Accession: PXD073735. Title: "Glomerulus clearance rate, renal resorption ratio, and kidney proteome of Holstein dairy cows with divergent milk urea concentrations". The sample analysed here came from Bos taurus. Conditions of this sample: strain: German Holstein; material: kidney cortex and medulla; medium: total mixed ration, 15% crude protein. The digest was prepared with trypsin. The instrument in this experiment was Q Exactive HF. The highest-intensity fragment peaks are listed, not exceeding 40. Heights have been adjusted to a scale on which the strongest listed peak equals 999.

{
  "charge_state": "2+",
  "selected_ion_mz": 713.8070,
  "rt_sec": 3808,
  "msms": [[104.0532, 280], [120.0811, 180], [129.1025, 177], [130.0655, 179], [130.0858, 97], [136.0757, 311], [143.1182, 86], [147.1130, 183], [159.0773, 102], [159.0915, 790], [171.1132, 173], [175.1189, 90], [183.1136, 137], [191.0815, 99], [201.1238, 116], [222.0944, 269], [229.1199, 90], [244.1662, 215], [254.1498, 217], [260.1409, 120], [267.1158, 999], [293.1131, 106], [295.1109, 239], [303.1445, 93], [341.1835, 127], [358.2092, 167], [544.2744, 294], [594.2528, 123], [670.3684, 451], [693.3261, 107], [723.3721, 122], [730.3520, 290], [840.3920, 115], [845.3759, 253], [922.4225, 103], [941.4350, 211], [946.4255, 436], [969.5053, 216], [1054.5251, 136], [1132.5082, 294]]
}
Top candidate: MYWTDWGENPK
Probability correct: 99%
Mods: none; Formula: C66H87N15O19S; Monoisotopic mass: 1425.6023 Da; Precursor error: -2.0 ppm; Intensity explained: 59%; Backbone bonds with an ion: 8 of 10; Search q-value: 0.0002; Measured neutral mass: 1425.599 Da; Specificity: one end was not made by the enzyme; Residues the ladder does not order: M1-Y2, G7-E8
Ions assigned: 267.12 a2+ | 159.09 immonium W | 946.43 y8+ | 136.08 immonium Y | 544.27 y5+ | 1132.51 y9+ | 730.35 y6+ | 104.05 immonium M | 845.38 y7+ | 295.11 b2+ | 244.17 y2+ | 147.11 y1+ | 129.10 y1-H2O+ | 358.21 y3+ | 341.18 y3-NH3+ | 130.09 y1-NH3+